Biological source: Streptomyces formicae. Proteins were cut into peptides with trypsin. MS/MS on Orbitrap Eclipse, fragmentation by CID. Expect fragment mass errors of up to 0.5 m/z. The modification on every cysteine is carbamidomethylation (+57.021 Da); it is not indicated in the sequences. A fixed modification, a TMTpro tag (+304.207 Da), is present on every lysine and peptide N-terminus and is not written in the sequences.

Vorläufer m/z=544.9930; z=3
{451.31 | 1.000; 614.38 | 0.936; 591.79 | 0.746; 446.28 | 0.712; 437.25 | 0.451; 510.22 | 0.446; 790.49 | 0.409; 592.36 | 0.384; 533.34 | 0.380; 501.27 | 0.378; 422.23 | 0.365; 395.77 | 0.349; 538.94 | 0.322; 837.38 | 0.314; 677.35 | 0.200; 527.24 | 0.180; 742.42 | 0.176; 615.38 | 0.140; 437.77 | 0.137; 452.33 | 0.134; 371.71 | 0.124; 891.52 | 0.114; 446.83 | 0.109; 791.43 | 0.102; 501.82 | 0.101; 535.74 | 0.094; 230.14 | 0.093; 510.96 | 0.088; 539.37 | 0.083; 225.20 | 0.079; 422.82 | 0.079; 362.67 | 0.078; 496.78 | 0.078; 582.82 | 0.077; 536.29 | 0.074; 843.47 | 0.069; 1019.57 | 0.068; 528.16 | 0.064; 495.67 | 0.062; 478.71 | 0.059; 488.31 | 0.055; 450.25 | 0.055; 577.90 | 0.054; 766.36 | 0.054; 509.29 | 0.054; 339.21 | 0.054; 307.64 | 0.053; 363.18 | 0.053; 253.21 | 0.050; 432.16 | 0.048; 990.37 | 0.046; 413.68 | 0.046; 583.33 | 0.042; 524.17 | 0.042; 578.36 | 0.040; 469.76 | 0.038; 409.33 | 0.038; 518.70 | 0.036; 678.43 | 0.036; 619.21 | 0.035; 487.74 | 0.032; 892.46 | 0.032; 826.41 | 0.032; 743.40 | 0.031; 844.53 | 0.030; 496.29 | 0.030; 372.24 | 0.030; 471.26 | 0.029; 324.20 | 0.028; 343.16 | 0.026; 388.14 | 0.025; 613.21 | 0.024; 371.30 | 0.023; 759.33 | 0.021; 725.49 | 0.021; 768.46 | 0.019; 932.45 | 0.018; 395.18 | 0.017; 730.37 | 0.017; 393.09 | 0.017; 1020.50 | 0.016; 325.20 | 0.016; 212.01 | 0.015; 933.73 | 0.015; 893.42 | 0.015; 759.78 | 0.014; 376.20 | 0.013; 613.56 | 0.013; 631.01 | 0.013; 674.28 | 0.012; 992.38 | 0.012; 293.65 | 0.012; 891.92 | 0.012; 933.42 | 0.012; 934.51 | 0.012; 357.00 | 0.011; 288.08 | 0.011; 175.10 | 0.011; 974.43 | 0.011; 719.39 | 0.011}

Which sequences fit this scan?
ICVLTQYK
Assignment confidence: 0.99
Competing matches: n/a

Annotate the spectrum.
451.31 (y1), 614.38 (y2), 307.64 (y2²⁺), 742.42 (y3), 371.71 (y3²⁺), 843.47 (y4), 422.23 (y4²⁺), 578.36 (b2), 677.35 (b3), 790.49 (b4), 395.77 (b4²⁺), 891.52 (b5), 446.28 (b5²⁺), 1019.57 (b6), 510.22 (b6²⁺), 591.79 (b7²⁺), 437.25 (b5-H2O²⁺), 501.27 (b6-H2O²⁺), 538.94 (prec-H2O³⁺), 452.33 (y1 13C), 615.38 (y2 13C), 678.43 (b3 13C), 743.40 (y3 13C), 791.43 (b4 13C), 844.53 (y4 13C), 1020.50 (b6 13C)